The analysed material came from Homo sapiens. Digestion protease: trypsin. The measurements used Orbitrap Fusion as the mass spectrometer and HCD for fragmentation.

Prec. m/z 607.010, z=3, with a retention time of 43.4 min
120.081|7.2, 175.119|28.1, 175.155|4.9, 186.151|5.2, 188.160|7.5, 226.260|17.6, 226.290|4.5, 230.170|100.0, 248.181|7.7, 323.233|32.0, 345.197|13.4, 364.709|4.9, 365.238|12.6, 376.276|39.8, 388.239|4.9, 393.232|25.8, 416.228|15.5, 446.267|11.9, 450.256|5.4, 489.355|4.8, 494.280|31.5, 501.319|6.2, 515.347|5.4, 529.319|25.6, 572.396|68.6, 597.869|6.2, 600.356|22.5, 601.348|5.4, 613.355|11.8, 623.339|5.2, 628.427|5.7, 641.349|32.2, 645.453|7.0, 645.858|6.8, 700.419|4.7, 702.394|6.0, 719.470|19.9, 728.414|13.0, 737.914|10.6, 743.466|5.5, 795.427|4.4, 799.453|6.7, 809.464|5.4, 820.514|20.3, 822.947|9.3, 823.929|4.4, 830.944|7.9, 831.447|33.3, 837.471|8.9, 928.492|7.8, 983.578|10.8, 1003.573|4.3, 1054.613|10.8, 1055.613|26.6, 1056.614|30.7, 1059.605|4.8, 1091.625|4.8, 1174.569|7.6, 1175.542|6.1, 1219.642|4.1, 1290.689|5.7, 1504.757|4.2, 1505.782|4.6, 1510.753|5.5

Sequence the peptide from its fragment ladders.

A neutral mass of 1818.008 Da follows from the precursor at m/z 607.010 with charge 3+.

y fragments, read from the C-terminus, starting with one water and one proton (19.018):
y1 175.119: +156.101 = R
y3 645.453: +470.334 = a gap that may be K(+229.16) + L/I (this step gives no order)
y 1290.689: +645.236 = a gap that this step does not resolve
Subtract the last y ion from the whole peptide (MH+): 528.33 = a gap that may be L/I + W, after taking off the terminal +229.16 (this step gives no order)

Series: b; read from: N-terminus; start: a proton (1.007):
b1 345.197: +344.190 = D with the terminal +229.16
b2 416.228: +71.031 = A
b3 529.319: +113.091 = L/I
b4 600.356: +71.037 = A
b5 728.414: +128.058 = Q
b6 799.453: +71.039 = A
b7 928.492: +129.039 = E
b9 1174.569: +246.077 = a gap that may be D + M (this step gives no order)
What remains between the final b ion and the whole peptide (MH+, less water)? 626.44 = a gap that this step does not resolve

So far the sequence reads [TMT6plex]-DALAQAE[gap 246.077][gap 470.334]R, with masses in place of the unread parts. Any L could be I.

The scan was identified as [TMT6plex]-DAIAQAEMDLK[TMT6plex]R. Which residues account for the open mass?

Gap 246.077 -> MD (246.067)
Gap 470.334 -> LK[TMT6plex] (470.342)
Total: 1818.008 Da calculated, 1818.008 Da from the precursor.

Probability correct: 0.99
Interpreted peaks: y1 (175.119); whole tag (230.170); y3++ (323.233); b1 (345.197); a2 (388.239); b2 (416.228); y5++ (446.267); a3 (501.319); y2-NH3 (515.347); b3 (529.319); b4 (600.356); y3-NH3 (628.427); y3 (645.453); y9++ (645.858); a5 (700.419); y10++ (702.394); b5 (728.414); y11++ (737.914); y4-NH3 (743.466); b6 (799.453); b11++ (822.947); b7 (928.492); y7 (1091.625); b9 (1174.569); y9 (1290.689)